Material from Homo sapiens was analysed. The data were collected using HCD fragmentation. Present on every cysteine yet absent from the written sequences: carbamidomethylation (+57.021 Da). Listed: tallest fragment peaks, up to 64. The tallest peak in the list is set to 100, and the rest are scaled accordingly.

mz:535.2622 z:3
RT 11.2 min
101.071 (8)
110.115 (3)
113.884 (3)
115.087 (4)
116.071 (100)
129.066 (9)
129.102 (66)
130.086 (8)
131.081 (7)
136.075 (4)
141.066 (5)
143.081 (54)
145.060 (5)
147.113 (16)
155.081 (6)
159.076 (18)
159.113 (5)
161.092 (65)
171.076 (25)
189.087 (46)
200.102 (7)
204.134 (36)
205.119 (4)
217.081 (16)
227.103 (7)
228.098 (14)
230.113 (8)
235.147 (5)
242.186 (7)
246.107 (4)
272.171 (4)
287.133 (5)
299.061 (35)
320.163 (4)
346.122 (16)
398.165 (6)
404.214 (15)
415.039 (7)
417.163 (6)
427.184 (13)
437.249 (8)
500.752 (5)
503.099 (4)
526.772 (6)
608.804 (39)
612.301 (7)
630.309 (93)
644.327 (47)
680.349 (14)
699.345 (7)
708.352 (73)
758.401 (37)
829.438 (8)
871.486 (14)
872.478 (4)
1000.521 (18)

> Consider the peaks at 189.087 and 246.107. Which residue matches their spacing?
Observed 57.020, residue mass 57.021, matched to glycine (G).

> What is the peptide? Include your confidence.
STGAASEELKPEAEGK, 99%

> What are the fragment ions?
int GA-CO = 101.071, int AA-CO = 115.087, int GA = 129.066, y1-H2O = 129.102, y1-NH3 = 130.086, int TG-CO = 131.081, int TG-H2O = 141.066, int AA = 143.081, y1 = 147.113, int TG = 159.076, a2 = 161.092, b2-H2O = 171.076, b2 = 189.087, int GAA = 200.102, y2 = 204.134, int SE = 217.081, int PE = 227.103, b3-H2O = 228.098, int TGA = 230.113, int LK = 242.186, b3 = 246.107, int GAAS = 287.133, int SEE = 346.122, y4 = 404.214, int ASEE = 417.163, int PEAE = 427.184, y11^2+ = 608.804, y6-H2O = 612.301, y6 = 630.309, y12^2+ = 644.327, y14-H2O^2+ = 699.345, y14^2+ = 708.352, y7 = 758.401, y8 = 871.486, y9 = 1000.521

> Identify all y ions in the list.
y1, y2, y4, y6, y7, y8, y9, y11, y12 and y14.

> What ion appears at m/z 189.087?
Ion b2 is the peak at m/z 189.087: the first 2 residues (ST), charge 1+.

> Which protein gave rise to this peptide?
Exocyst complex component 3-like protein 4 (EXOC3L4, Q17RC7), residues 119 to 134.

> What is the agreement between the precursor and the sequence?
Using the theoretical m/z of 535.2652, one obtains an error of -5.6 ppm.